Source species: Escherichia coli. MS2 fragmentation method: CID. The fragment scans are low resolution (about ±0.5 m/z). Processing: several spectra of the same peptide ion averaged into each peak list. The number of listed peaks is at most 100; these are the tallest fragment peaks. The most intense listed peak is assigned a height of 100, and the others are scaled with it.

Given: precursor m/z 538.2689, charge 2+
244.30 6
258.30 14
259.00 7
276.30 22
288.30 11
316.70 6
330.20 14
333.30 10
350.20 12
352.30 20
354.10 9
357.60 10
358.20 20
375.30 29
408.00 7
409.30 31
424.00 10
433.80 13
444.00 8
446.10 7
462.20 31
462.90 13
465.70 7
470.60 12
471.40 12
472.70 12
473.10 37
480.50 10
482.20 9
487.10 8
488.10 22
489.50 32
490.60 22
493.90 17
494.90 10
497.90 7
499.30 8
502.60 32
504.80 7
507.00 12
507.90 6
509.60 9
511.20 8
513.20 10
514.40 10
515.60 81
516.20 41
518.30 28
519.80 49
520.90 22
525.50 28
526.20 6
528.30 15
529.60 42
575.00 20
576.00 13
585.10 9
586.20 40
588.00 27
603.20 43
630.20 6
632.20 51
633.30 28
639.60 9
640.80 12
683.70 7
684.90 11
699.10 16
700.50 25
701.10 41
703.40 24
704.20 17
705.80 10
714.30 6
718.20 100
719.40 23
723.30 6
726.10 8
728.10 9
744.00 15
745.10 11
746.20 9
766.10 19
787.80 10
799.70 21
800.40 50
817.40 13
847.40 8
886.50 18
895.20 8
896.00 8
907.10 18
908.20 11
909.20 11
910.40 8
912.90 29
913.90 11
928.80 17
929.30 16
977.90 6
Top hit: Q(pyro)FVDDLVEK
Match confidence: near certain, 99%
PTMs: cyclisation to pyroglutamate on Q1
Molecular formula: C49H74N10O17
Calculated mass: 1074.5233 Da
Cleavages seen: 7 of 8
Source protein: L-serine dehydratase 1 (sdaA, P16095)
Location: 28-36
Taxon: Escherichia coli
Assignments: 358.20 b3+ or y3-NH3+, 409.30 y7++, 473.10 b4+, 488.10 y4+, 588.00 b5+, 603.20 y5+, 701.10 b6+, 718.20 y6+, 800.40 b7+, 817.40 y7+, 929.30 b8+